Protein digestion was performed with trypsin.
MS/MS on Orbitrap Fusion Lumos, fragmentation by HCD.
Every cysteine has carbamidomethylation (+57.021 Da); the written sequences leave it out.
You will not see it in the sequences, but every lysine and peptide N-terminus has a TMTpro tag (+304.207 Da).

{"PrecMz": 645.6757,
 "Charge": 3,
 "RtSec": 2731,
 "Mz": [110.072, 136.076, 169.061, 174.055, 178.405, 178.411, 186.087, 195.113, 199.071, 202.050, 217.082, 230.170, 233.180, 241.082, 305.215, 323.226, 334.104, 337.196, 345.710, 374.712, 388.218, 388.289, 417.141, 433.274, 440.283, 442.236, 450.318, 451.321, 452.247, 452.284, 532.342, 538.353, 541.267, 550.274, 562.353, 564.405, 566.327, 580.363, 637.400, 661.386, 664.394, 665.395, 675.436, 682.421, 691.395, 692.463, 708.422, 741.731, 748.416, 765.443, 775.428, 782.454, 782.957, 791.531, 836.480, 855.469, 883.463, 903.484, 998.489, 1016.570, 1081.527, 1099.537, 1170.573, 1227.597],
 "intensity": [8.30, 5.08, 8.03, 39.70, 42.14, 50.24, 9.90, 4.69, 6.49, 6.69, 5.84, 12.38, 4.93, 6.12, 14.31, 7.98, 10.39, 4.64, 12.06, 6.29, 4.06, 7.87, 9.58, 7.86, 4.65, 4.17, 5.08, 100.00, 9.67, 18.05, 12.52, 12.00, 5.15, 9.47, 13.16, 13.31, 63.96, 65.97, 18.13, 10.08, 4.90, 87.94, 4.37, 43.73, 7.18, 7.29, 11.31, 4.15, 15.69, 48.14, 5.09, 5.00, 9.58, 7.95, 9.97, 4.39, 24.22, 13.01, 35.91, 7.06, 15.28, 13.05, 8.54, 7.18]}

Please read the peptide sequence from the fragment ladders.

The 3+ precursor ion, m/z 645.6757, has neutral mass 1934.005 Da.

y ladder, read from the C-terminal end, beginning with water plus a proton (19.018):
y1 451.321: +432.303 = K(+304.21)
y2 580.363: +129.042 = E
y3 708.422: +128.059 = Q
y4 765.443: +57.021 = G
y5 836.480: +71.037 = A
Last y -> MH+ (whole peptide): 1098.53 = an unread stretch

b-ion series, N-terminus onward, starting at 1.007 (a proton):
b1 452.284: +451.277 = F with the terminal +304.21
b2 566.327: +114.043 = N
b3 665.395: +99.068 = V
b 883.463: +218.068 = perhaps A + M(+15.99), or M + S (order unknown)
b 998.489: +115.026 = D
b 1099.537: +101.048 = T
b 1170.573: +71.036 = A
b 1227.597: +57.024 = G
From the final b ion to the full peptide (MH+, water subtracted): 689.40 = an unread stretch

Reading, N- to C-terminus: FNV{218.068}DTAGQEK (unresolved stretches are given as masses).

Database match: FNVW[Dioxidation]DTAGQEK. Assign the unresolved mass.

W[Dioxidation] accounts for the 218.068 gap (calc. 218.069).
Peptide mass: 1934.003 Da (calculated).

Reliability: good, 90%
What each peak is: int(GQ) = 186.087, int(DT-H2O) = 199.071, int(DT) = 217.082, tag ion = 305.215, int(W[Dioxidation]D) = 334.104, y3-H2O++ = 345.710, y4-NH3++ = 374.712, y1 = 451.321, b1 = 452.284, y2-H2O = 562.353, b2 = 566.327, y2 = 580.363, a3 = 637.400, b3 = 665.395, y3-NH3 = 691.395, y3 = 708.422, y4-NH3 = 748.416, y4 = 765.443, y5 = 836.480, a4 = 855.469, b4 = 883.463, b5 = 998.489, b6-H2O = 1081.527, b6 = 1099.537, b7 = 1170.573, b8 = 1227.597